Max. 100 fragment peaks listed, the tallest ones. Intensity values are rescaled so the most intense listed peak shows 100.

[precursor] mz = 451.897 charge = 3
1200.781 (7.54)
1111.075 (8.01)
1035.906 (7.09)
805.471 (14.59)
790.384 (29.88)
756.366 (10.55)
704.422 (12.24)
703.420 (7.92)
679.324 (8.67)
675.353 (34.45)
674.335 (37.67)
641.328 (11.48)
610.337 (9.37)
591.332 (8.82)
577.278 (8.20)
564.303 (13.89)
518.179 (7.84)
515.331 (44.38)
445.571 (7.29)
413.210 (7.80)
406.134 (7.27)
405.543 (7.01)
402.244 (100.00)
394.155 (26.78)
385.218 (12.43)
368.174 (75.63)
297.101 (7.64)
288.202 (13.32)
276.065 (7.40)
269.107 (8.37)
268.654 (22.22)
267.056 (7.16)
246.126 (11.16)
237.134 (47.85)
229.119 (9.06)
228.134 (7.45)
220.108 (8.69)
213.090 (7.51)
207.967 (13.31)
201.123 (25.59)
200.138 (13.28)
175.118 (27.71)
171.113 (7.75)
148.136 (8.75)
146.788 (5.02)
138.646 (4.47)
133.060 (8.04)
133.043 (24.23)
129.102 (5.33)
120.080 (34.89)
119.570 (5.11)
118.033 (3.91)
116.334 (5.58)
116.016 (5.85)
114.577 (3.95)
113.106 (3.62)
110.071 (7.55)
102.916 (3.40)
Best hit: VHMPVDC(cam)INIR
Estimated confidence: 99%
Elemental formula: C57H96N18O16S2
Calculated monoisotopic mass: 1352.6693 Da
Intensity explained: 51%
Backbone bonds with an ion: 8 of 10
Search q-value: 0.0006
Measured neutral mass: 1352.669 Da
Residues whose order the peaks leave open: V1-H2, P4-V5
Ions assigned: 175.12: y1 +R, 288.20: y2 +I, 402.24: y3 +N, 515.33: y4 +I, 675.35: y5 +C(cam), 790.38: y6 +D, 237.13: b2 +VH, 368.17: b3 +M, 679.32: b6 +PVD, 385.22: y3-NH3, 200.14: int. IN-CO, 228.13: int. IN, 269.11: int. HM, 276.07: int. DC(cam), 110.07: H immonium, 133.04: C(cam) immonium

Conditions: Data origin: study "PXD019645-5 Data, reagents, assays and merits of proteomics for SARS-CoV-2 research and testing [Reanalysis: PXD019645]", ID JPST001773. Proteolysis was carried out with trypsin. Spectrometer: Orbitrap Fusion Lumos.